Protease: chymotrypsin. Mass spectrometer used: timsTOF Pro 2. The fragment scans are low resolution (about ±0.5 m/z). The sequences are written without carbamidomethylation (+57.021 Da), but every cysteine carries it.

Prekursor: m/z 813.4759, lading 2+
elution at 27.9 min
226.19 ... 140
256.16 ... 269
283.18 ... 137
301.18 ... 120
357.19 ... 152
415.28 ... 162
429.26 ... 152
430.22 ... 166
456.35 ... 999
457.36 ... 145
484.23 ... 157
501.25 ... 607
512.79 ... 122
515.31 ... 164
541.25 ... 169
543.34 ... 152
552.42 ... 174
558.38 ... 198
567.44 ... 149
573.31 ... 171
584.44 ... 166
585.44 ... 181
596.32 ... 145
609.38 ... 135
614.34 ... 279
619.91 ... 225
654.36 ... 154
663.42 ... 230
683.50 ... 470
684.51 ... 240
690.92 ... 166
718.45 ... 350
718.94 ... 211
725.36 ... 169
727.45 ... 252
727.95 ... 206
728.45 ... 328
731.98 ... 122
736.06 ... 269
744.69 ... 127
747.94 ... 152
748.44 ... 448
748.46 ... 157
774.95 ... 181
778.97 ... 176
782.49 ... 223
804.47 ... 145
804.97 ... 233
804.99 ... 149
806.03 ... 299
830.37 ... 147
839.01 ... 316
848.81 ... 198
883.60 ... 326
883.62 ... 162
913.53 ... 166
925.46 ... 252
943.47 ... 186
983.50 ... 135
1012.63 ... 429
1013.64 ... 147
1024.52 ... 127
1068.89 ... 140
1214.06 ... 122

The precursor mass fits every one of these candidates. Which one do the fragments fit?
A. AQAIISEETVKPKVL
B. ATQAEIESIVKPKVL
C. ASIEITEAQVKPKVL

Answer: B, ATQAEIESIVKPKVL.

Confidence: 99%
Fragment matches: 283.18 -> b3-H2O, 301.18 -> b3, 456.35 -> y4, 457.36 -> y4+i, 484.23 -> b5-NH3, 501.25 -> b5, 567.44 -> y5-NH3, 584.44 -> y5, 596.32 -> b6-H2O, 614.34 -> b6, 663.42 -> y12^2, 683.50 -> y6, 684.51 -> y6+i, 718.45 -> y13-H2O^2, 725.36 -> b7-H2O, 727.45 -> y13^2, 804.47 -> precursor-H2O^2, 830.37 -> b8, 883.60 -> y8, 925.46 -> b9-H2O, 943.47 -> b9, 1012.63 -> y9, 1013.64 -> y9+i, 1024.52 -> b10-H2O